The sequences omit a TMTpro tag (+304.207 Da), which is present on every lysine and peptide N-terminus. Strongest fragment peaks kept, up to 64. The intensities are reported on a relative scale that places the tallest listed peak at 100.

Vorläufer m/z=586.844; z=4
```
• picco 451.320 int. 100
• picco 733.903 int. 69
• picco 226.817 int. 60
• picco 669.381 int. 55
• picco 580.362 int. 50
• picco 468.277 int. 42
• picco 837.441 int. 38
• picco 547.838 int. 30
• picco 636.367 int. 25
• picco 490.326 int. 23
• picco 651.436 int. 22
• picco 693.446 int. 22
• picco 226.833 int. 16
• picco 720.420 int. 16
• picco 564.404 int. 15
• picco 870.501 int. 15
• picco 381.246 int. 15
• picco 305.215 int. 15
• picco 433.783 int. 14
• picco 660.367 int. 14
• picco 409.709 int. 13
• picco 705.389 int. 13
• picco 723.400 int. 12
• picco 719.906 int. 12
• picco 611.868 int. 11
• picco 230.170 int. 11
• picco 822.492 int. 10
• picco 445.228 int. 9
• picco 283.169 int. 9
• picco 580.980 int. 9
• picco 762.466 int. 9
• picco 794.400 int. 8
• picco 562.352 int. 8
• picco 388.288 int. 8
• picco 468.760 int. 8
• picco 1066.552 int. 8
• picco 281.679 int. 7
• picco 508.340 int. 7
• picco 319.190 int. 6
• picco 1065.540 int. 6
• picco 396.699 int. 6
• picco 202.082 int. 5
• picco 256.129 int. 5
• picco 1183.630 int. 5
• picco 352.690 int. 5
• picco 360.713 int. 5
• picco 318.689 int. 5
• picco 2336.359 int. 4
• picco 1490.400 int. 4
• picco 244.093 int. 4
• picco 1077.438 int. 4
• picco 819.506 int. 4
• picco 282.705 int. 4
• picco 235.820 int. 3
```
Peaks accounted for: 244.093 -> int DQ, 282.705 -> y2²⁺, 305.215 -> whole tag, 381.246 -> y4-H2O²⁺, 433.783 -> b2²⁺, 451.320 -> y1, 490.326 -> b3²⁺, 547.838 -> b4²⁺, 564.404 -> y2, 611.868 -> b5²⁺, 651.436 -> y3, 669.381 -> b6²⁺, 733.903 -> b7²⁺, 762.466 -> y4-NH3
Possible peptides:
1. KELDQDEVQSLK (confident)
Modifications: only the fixed ones | Elemental formula: C84[13C]21H177N19[15N]6O33 | Calculated monoisotopic mass: 2343.3467 Da | Backbone bonds with an ion: 9 of 11 | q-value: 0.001 | Measured neutral mass: 2343.347 Da | Stretches of unproven order: K1-E2, V8-Q9
Probable second peptide in the scan: YPASNVEIEK, charge 3, m/z 586.67; its peaks: 580.362 -> y2, 636.367 -> b3, 693.446 -> y3, 723.400 -> b4, 822.492 -> y4, 837.441 -> b5

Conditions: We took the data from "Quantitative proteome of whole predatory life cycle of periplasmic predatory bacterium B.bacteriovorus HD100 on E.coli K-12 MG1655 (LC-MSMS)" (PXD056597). Sample source (organism): Bdellovibrio bacteriovorus HD100. Recorded for this sample: strain: HD100 and K-12 MG1655; material: cell pellet; genotype: wild type; medium: Ca/HEPES buffer. Peptides were produced with trypsin as the protease. MS instrument: Orbitrap Fusion Lumos.